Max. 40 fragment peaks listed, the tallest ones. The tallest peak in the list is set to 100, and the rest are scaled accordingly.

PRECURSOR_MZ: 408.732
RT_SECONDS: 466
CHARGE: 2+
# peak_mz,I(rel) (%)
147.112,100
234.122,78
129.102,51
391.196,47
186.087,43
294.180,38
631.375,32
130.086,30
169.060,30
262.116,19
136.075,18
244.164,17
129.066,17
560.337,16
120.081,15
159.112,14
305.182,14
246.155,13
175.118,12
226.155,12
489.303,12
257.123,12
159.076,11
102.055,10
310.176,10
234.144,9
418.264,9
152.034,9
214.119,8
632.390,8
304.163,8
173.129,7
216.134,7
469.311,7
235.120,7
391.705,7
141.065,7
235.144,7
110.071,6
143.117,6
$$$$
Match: GQAAALASK
Confidence: almost certain, 99%
Calculated monoisotopic mass: 815.4501 Da
Neutral mass: 815.449 Da
Order not fixed by the main ion series: G1-Q2
Assigned peaks: 147.112 [y1], 234.144 [y2], 305.182 [y3], 418.264 [y4], 489.303 [y5], 560.337 [y6], 631.375 [y7], 186.087 [b2], 257.123 [b3], 129.102 [y1-H2O], 130.086 [y1-NH3], 216.134 [y2-H2O], 169.060 [b2-NH3], 141.065 [internal-AS-H2O], 159.076 [internal-AS], 214.119 [internal-AAA]

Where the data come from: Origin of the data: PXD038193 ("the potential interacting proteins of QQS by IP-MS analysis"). Taxonomy: Arabidopsis thaliana. Conditions of this sample: material: anthers; time: flower stage 12-15; genotype: QQS overexpression (35S:QQS-GFP); extract: anti-GFP immunoprecipitation. The proteins were cleaved with trypsin. Instrument = LTQ; fragmentation = HCD.